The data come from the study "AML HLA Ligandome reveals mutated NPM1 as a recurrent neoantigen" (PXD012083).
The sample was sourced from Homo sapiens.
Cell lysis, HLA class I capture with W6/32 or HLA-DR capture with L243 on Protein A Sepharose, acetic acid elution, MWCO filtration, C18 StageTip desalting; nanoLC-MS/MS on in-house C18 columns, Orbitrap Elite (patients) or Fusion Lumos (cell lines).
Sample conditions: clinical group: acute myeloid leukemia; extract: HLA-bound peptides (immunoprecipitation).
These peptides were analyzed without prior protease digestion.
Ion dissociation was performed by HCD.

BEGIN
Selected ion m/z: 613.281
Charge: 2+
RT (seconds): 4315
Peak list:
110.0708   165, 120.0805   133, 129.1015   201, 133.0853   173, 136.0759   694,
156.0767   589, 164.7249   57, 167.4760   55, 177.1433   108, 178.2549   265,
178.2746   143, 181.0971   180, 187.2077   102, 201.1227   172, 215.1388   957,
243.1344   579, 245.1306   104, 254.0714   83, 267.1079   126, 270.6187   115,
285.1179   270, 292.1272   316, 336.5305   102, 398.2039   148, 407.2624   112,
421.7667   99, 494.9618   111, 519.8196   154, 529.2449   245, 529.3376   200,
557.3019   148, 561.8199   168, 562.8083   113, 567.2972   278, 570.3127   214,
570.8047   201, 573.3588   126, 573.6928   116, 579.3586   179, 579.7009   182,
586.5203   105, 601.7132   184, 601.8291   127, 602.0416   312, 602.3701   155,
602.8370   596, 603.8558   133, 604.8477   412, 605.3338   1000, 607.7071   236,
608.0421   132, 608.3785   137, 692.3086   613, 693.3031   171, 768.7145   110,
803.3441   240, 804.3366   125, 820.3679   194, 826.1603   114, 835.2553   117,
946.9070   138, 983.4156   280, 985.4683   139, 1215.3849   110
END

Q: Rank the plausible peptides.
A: LEYQYMLEH
Certainty: firm, 99%
Competing matches: n/a

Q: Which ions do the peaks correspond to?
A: 156.0767 = y1, 285.1179 = y2, 398.2039 = y3, 529.2449 = y4, 692.3086 = y5, 820.3679 = y6, 243.1344 = b2, 267.1079 = y2-H2O, 803.3441 = y6-NH3, 215.1388 = a2, 110.0708 = imm(H), 136.0759 = imm(Y)

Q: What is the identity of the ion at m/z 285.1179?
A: The ion y2 gives the peak at m/z 285.1179; it corresponds to the last 2 residues (EH), charge 1+.

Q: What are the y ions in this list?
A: y1, y2, y3, y4, y5 and y6.

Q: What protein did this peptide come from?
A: Kinetochore-associated protein 1 (KNTC1, P50748), residues 1571 to 1579.